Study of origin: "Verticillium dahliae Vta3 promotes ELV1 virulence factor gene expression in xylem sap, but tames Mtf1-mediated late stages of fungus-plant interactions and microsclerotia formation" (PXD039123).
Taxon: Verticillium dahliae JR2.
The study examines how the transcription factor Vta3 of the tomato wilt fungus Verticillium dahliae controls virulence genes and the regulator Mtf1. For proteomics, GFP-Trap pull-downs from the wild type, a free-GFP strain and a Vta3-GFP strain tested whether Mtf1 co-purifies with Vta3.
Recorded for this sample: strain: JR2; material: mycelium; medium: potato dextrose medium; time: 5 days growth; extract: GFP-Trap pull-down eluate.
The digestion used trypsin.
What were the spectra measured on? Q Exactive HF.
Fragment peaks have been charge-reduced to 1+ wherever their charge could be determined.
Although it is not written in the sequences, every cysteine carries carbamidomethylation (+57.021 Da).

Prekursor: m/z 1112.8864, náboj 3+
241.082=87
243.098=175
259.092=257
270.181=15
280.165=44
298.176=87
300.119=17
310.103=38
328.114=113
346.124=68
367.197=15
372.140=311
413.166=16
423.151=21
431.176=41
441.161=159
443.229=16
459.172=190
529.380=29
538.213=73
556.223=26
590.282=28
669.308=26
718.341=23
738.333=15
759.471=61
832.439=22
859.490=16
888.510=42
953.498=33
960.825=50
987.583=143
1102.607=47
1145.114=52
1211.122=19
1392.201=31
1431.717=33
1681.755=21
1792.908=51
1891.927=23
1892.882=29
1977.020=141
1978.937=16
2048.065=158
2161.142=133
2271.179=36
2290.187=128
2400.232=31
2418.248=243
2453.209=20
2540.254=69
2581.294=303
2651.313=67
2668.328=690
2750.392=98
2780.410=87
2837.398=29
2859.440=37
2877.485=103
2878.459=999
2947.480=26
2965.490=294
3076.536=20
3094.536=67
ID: [Acetyl]-AEESPISYEQLAAIEREFEDVETEIIRK - 0.99
Modifications: acetylation on the N-terminus
Theoretical neutral mass: 3335.6409 Da
Explained intensity: 85%
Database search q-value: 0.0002
From protein: Nap family protein (BJF96_g1478, A0A2J8F2Q3)
Taxon: Verticillium dahliae
Measured neutral mass: 3335.637 Da
Order not shown by the fragments: A1-E2, R16-E19, T23-E24, I25-K28
Marked peaks: 529.380 [y4], 759.471 [y6], 888.510 [y7], 987.583 [y8], 1102.607 [y9], 832.439 [y13(2+)], 1792.908 [y14], 953.498 [y15(2+)], 1977.020 [y16], 2048.065 [y17], 2161.142 [y18], 1145.114 [y19(2+)], 2418.248 [y20], 2581.294 [y21], 2668.328 [y22], 2878.459 [y24], 2965.490 [y25], 3094.536 [y26], 243.098 [b2], 372.140 [b3], 459.172 [b4], 556.223 [b5], 669.308 [b6], 2271.179 [y19-H2O], 2400.232 [y20-H2O], 2651.313 [y22-NH3], 2947.480 [y25-H2O], 3076.536 [y26-H2O], 441.161 [b4-H2O], 538.213 [b5-H2O], 738.333 [b7-H2O], 431.176 [a4], 241.082 [internal EE-H2O], 259.092 [internal EE], 280.165 [internal SPI-H2O], 298.176 [internal SPI], 328.114 [internal EES-H2O], 346.124 [internal EES], 590.282 [internal PISYE], 718.341 [internal PISYEQ]